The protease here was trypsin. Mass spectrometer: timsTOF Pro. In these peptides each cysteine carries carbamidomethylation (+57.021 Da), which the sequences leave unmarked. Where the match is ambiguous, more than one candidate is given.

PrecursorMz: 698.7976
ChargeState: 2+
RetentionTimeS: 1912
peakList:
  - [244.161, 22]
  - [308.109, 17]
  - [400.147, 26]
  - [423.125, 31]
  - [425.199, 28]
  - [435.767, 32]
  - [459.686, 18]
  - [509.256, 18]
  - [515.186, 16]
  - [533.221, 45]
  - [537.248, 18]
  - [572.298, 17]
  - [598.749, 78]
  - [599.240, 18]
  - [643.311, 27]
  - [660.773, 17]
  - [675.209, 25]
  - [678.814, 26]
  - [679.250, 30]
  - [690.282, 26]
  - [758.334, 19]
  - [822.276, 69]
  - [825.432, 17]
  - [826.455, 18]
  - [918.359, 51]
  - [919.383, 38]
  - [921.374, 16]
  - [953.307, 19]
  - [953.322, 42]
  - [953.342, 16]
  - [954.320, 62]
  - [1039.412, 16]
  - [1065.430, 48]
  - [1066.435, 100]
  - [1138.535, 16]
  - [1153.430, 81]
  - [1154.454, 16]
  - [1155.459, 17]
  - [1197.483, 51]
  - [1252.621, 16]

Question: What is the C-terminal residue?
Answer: Lysine, symbol K.

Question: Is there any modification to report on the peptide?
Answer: No reportable modification.

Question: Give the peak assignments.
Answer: 244.16 [y2], 643.31 [y5], 758.33 [y6], 918.36 [y7], 459.69 [y7^2+], 1065.43 [y8], 533.22 [y8^2+], 1153.43 [b9], 690.28 [parent-NH3^2+], 423.13 [FCD internal]

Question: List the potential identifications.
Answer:
* SLMFCDFHDPK, 0.99

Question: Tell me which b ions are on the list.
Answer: b9.